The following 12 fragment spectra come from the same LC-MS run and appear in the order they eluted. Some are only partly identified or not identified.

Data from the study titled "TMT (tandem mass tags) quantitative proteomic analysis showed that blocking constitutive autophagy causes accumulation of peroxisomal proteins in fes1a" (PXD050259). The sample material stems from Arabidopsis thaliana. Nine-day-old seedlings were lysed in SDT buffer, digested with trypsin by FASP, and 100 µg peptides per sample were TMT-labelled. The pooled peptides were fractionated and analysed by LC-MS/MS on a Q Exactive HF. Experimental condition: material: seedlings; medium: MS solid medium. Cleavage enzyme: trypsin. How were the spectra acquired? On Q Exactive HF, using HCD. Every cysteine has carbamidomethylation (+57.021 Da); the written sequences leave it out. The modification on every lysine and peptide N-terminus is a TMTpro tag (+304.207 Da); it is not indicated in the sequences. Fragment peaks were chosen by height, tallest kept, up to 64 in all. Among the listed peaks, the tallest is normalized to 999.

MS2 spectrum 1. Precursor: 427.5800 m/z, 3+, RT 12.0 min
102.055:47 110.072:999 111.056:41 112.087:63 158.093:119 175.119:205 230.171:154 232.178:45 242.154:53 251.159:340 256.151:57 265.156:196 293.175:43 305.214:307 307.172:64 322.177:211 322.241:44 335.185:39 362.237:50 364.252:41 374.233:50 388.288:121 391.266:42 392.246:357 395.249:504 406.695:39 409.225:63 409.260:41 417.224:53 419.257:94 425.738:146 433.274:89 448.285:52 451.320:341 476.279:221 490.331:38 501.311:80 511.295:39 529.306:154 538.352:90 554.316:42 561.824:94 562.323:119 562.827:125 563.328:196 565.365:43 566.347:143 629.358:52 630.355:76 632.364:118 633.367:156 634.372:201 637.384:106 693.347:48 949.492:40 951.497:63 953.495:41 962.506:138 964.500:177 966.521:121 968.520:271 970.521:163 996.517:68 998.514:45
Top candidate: SGHGADK isolated at M+1
Estimated confidence: tentative
Lower-ranked matches: SHGGADK isolated at M+1 - speculative
The order of two neighbouring residues is in doubt.
Measured neutral mass: 1279.718 Da (M+1 peak)
Peak identities, assuming the first: [(110.072, "immonium H"), (305.214, "tag ion"), (322.177, "b4²⁺"), (364.252, "a1"), (392.246, "b1"), (451.320, "y1"), (566.347, "y2"), (637.384, "y3")]

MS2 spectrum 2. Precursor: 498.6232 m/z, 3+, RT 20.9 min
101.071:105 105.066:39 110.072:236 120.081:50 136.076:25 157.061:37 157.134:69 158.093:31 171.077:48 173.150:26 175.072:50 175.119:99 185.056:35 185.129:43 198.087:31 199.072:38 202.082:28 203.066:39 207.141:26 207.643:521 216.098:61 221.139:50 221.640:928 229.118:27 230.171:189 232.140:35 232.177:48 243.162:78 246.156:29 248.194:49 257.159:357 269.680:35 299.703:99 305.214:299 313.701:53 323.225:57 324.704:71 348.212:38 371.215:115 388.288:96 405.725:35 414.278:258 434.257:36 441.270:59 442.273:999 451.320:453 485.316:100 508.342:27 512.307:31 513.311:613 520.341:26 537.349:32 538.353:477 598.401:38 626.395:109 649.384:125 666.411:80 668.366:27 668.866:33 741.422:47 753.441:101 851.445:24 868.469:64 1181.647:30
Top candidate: HALN(deam)SQSK
Estimated confidence: firm
Lower-ranked matches: none found
Matched intensity: 75%
Measured neutral mass: 1492.848 Da
Order not fixed by the main ion series: none
Peak identities: [(101.071, "immonium Q"), (110.072, "immonium H"), (157.134, "int. AL-CO"), (175.072, "int. N(deam)S-CO"), (185.056, "int. N(deam)S-H2O"), (185.129, "int. AL"), (198.087, "int. SQ-H2O"), (203.066, "int. N(deam)S"), (216.098, "int. SQ"), (221.640, "b1²⁺"), (229.118, "int. LN(deam)"), (257.159, "b2²⁺"), (269.680, "y2²⁺"), (305.214, "tag ion"), (313.701, "b3²⁺"), (324.704, "y3-H2O²⁺"), (371.215, "b4²⁺"), (405.725, "b5-H2O²⁺"), (414.278, "a1"), (442.273, "b1"), (451.320, "y1"), (485.316, "a2"), (513.311, "b2"), (520.341, "y2-H2O"), (538.353, "y2"), (598.401, "a3"), (626.395, "b3"), (649.384, "y3-NH3"), (666.411, "y3"), (741.422, "b4"), (753.441, "y4"), (851.445, "y5-NH3"), (868.469, "y5")]

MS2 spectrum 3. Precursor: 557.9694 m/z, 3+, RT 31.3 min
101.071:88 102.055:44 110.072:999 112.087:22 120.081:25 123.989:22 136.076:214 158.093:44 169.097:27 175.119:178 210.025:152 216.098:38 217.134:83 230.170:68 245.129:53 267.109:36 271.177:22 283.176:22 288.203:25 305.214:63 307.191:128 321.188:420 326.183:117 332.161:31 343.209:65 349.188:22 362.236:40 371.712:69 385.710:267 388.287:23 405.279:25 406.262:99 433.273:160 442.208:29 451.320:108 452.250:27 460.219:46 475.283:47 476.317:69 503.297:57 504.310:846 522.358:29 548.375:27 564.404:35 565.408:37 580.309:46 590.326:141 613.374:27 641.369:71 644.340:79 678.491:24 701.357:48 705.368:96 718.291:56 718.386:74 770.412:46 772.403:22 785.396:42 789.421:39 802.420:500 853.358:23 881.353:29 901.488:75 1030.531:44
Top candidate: GAAHEVPFSQPAR isolated at M+1
Estimated confidence: firm
Lower-ranked matches: none found
Matched intensity: 72%
Measured neutral mass: 1670.886 Da (M+1 peak)
Order not fixed by the main ion series: F8-Q10, P11-A12
Peak identities: [(101.071, "immonium Q"), (102.055, "immonium E"), (110.072, "immonium H"), (112.087, "immonium R-NH3"), (120.081, "immonium F"), (158.093, "y1-NH3"), (169.097, "int. PA"), (175.119, "y1"), (216.098, "int. SQ"), (217.134, "int. PF-CO"), (245.129, "int. PF"), (267.109, "int. HE"), (305.214, "tag ion"), (321.188, "b4²⁺"), (326.183, "y3-NH3"), (332.161, "int. PFS"), (343.209, "y3"), (362.236, "b1"), (385.710, "b5²⁺"), (405.279, "a2"), (433.273, "b2"), (460.219, "int. PFSQ"), (476.317, "a3"), (504.310, "b3"), (613.374, "a4"), (641.369, "b4"), (705.368, "y6"), (770.412, "b5"), (785.396, "y7-NH3"), (802.420, "y7"), (901.488, "y8"), (1030.531, "y9")]

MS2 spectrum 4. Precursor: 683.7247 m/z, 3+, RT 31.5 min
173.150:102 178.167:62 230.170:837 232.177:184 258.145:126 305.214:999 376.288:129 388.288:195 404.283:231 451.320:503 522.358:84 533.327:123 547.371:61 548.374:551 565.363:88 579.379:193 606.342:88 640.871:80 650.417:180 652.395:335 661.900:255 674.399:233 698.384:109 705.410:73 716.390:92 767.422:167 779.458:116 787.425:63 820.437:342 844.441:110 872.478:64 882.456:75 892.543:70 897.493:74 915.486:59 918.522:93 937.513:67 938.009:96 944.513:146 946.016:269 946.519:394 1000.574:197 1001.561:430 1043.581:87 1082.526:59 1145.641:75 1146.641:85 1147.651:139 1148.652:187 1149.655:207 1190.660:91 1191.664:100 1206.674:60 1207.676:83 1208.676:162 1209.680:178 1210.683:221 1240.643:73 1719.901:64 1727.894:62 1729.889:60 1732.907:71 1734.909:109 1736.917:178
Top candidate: VEKAEDDSNK isolated at M+2
Estimated confidence: firm
Lower-ranked matches: none found
Matched intensity: 26%
Measured neutral mass: 2048.152 Da (M+2 peak)
Order not fixed by the main ion series: A4-E5
Peak identities: [(305.214, "tag ion"), (376.288, "a1"), (404.283, "b1"), (451.320, "y1"), (533.327, "b2"), (565.363, "y2"), (640.871, "b6²⁺"), (652.395, "y3"), (698.384, "b7²⁺"), (767.422, "y4"), (882.456, "y5"), (1082.526, "y7")]

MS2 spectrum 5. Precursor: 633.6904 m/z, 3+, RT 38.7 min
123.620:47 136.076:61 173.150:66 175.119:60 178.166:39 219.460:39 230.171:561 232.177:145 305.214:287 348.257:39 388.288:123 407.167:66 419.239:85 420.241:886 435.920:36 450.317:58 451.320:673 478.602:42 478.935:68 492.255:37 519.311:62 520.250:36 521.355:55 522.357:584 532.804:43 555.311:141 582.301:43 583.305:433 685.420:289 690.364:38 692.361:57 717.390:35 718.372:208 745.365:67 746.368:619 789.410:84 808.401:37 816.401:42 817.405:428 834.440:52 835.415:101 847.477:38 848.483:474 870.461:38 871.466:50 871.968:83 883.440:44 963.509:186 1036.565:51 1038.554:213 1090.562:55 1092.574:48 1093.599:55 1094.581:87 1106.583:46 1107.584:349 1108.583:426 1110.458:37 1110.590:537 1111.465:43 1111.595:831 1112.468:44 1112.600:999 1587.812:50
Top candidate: unidentified
Measured neutral mass: 1898.049 Da

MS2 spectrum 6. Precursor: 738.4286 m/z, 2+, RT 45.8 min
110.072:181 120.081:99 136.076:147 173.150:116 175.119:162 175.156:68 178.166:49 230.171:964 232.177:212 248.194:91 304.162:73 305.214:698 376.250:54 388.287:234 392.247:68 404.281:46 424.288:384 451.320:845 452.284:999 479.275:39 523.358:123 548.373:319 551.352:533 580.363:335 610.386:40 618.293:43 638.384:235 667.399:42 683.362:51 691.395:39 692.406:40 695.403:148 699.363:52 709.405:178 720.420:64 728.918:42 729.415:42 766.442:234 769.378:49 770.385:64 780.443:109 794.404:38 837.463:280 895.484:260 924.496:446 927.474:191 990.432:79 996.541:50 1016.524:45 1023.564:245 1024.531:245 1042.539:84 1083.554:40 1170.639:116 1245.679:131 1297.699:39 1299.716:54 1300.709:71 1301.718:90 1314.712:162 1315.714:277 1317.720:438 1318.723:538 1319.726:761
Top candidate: FVSGAEEK isolated at M+1
Estimated confidence: firm
Lower-ranked matches: none found
Matched intensity: 50%
Measured neutral mass: 1474.843 Da (M+1 peak)
Order not fixed by the main ion series: none
Peak identities: [(120.081, "immonium F"), (305.214, "tag ion"), (424.288, "a1"), (451.320, "y1"), (452.284, "b1"), (523.358, "a2"), (551.352, "b2"), (580.363, "y2"), (610.386, "a3"), (638.384, "b3"), (691.395, "y3-H2O"), (695.403, "b4"), (709.405, "y3"), (728.918, "p-H2O²⁺"), (729.415, "p-NH3²⁺"), (766.442, "b5"), (780.443, "y4"), (837.463, "y5"), (895.484, "b6"), (924.496, "y6"), (1023.564, "y7"), (1024.531, "b7")]

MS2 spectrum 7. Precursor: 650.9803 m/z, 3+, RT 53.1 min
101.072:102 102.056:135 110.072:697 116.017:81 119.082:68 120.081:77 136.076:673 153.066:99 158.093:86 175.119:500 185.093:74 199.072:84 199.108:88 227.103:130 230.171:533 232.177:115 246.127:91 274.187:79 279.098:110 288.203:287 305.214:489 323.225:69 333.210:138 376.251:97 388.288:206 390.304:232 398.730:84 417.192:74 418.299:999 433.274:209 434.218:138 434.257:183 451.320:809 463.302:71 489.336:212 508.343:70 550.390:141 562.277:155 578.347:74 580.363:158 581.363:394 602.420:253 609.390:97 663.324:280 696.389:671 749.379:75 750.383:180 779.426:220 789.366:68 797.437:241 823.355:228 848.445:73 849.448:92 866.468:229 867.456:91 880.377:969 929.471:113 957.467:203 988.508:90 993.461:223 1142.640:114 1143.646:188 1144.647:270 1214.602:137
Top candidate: IYDTCIGCTQCVR isolated at M+1
Estimated confidence: firm
Lower-ranked matches: none found
Matched intensity: 51%
Measured neutral mass: 1949.919 Da (M+1 peak)
Order not fixed by the main ion series: none
Peak identities: [(101.072, "immonium Q"), (136.076, "immonium Y"), (158.093, "y1-NH3"), (175.119, "y1"), (274.187, "y2"), (279.098, "int. YD"), (305.214, "tag ion"), (390.304, "a1"), (417.192, "y3-NH3"), (418.299, "b1"), (434.218, "y3"), (562.277, "y4"), (581.363, "b2"), (663.324, "y5"), (696.389, "b3"), (779.426, "b4-H2O"), (797.437, "b4"), (823.355, "y6"), (880.377, "y7"), (929.471, "a5"), (957.467, "b5"), (993.461, "y8")]

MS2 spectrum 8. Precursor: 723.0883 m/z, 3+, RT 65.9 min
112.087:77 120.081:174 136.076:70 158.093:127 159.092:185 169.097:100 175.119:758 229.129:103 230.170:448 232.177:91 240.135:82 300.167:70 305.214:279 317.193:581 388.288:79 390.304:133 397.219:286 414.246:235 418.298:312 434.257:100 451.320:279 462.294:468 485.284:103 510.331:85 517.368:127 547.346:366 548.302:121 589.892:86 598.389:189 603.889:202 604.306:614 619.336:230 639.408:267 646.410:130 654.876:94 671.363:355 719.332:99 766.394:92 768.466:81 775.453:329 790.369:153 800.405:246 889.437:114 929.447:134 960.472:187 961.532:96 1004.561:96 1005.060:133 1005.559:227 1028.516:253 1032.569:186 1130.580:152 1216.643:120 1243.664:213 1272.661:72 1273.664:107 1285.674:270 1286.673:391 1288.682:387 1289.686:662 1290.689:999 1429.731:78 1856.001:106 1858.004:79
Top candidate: KADIGIAVADATDAAR isolated at M+1
Estimated confidence: firm
Lower-ranked matches: none found
Matched intensity: 35%
Measured neutral mass: 2166.243 Da (M+1 peak)
Order not fixed by the main ion series: A2-D3, A11-D13
Peak identities: [(112.087, "immonium R-NH3"), (158.093, "y1-NH3"), (175.119, "y1"), (229.129, "y2-NH3"), (300.167, "y3-NH3"), (305.214, "tag ion"), (317.193, "y3"), (462.294, "b3²⁺"), (547.346, "b5²⁺"), (603.889, "b6²⁺"), (604.306, "y6"), (639.408, "b7²⁺"), (719.332, "y7"), (790.369, "y8"), (889.437, "y9"), (960.472, "y10"), (1130.580, "y12"), (1243.664, "y13"), (1429.731, "y15")]

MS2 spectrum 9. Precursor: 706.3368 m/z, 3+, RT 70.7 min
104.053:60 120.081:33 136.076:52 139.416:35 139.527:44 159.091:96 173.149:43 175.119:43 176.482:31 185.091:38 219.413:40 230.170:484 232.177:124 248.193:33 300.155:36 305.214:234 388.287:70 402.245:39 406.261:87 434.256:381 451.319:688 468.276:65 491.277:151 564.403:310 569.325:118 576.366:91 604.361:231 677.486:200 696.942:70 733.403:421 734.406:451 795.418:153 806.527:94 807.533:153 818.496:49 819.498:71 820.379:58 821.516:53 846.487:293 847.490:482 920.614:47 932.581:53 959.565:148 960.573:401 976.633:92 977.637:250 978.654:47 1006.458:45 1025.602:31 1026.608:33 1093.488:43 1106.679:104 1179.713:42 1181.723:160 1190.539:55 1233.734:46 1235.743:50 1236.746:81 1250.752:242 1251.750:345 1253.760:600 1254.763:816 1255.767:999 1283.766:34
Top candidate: YTPEMPSWDSSEGIGR isolated at M+1
Estimated confidence: good
Lower-ranked matches: none found
Matched intensity: 10%
Measured neutral mass: 2115.989 Da (M+1 peak)
Order not fixed by the main ion series: P3-E4, D9-E12, G13-G15
Peak identities: [(104.053, "immonium M"), (136.076, "immonium Y"), (159.091, "immonium W"), (175.119, "y1"), (305.214, "tag ion"), (402.245, "y4"), (468.276, "b1"), (569.325, "b2"), (795.418, "b4"), (820.379, "y8"), (1006.458, "y9"), (1093.488, "y10"), (1190.539, "y11")]

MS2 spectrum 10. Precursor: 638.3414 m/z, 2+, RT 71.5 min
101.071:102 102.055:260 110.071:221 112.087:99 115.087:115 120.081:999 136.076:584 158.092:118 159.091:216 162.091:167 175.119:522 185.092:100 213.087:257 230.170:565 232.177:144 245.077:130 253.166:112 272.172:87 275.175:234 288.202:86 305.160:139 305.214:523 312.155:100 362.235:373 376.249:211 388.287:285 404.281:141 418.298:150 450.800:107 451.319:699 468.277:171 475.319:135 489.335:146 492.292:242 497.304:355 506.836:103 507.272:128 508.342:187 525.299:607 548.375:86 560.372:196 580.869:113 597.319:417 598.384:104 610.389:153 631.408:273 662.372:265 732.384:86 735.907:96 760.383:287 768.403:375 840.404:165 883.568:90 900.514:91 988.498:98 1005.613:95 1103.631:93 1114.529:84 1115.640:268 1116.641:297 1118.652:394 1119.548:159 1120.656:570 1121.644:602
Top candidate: SDFEGIFR isolated at M+1
Estimated confidence: tentative
Lower-ranked matches: none found
Measured neutral mass: 1274.668 Da (M+1 peak)
Peak identities: [(102.055, "immonium E"), (112.087, "immonium R-NH3"), (120.081, "immonium F"), (158.092, "y1-NH3"), (175.119, "y1"), (305.160, "y2-NH3"), (305.214, "tag ion"), (492.292, "y4"), (507.272, "b2"), (768.403, "y6"), (840.404, "b5")]

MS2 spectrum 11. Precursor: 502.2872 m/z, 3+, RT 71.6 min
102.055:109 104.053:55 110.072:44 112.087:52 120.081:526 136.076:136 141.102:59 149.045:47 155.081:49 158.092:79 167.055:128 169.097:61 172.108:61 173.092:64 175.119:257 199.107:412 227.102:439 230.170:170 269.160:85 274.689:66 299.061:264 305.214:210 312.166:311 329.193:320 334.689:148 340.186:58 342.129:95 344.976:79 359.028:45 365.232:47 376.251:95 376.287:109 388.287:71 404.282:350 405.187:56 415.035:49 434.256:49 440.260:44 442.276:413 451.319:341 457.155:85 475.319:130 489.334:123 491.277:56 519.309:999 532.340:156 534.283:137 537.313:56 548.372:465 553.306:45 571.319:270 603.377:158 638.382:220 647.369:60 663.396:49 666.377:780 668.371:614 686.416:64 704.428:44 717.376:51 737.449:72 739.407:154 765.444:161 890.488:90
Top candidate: VDFVAPELPGR isolated at M+1
Estimated confidence: firm
Lower-ranked matches: none found
Matched intensity: 66%
Measured neutral mass: 1503.840 Da (M+1 peak)
Order not fixed by the main ion series: P9-G10
Peak identities: [(102.055, "immonium E"), (112.087, "immonium R-NH3"), (120.081, "immonium F"), (141.102, "int. AP-CO"), (155.081, "int. PG"), (158.092, "y1-NH3"), (169.097, "int. AP"), (175.119, "y1"), (199.107, "int. PE-CO"), (227.102, "int. PE"), (305.214, "tag ion"), (312.166, "y3-NH3"), (329.193, "y3"), (334.689, "y6²⁺"), (340.186, "int. PEL"), (376.287, "a1"), (404.282, "b1"), (442.276, "y4"), (519.309, "b2"), (553.306, "y5-H2O"), (571.319, "y5"), (638.382, "a3"), (666.377, "b3"), (668.371, "y6"), (737.449, "a4"), (739.407, "y7"), (765.444, "b4")]

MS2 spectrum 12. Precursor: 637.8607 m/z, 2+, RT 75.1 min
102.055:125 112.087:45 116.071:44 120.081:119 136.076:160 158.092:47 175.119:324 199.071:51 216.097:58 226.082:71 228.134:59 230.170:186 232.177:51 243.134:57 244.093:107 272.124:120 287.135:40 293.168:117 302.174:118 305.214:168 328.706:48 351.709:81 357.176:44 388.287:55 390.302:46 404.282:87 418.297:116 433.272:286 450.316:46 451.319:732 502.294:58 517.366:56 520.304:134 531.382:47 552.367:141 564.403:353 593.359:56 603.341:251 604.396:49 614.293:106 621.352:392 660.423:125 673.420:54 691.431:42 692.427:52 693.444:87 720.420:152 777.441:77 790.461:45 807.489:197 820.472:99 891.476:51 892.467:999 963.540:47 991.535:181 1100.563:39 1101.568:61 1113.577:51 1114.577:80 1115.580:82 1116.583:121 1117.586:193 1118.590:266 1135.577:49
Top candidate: LLEFYER isolated at M+1
Estimated confidence: tentative
Lower-ranked matches: none found
Measured neutral mass: 1273.707 Da (M+1 peak)
Peak identities: [(102.055, "immonium E"), (112.087, "immonium R-NH3"), (120.081, "immonium F"), (136.076, "immonium Y"), (158.092, "y1-NH3"), (175.119, "y1"), (287.135, "y2-NH3"), (305.214, "tag ion"), (390.302, "a1"), (418.297, "b1"), (531.382, "b2"), (614.293, "y4"), (660.423, "b3"), (807.489, "b4")]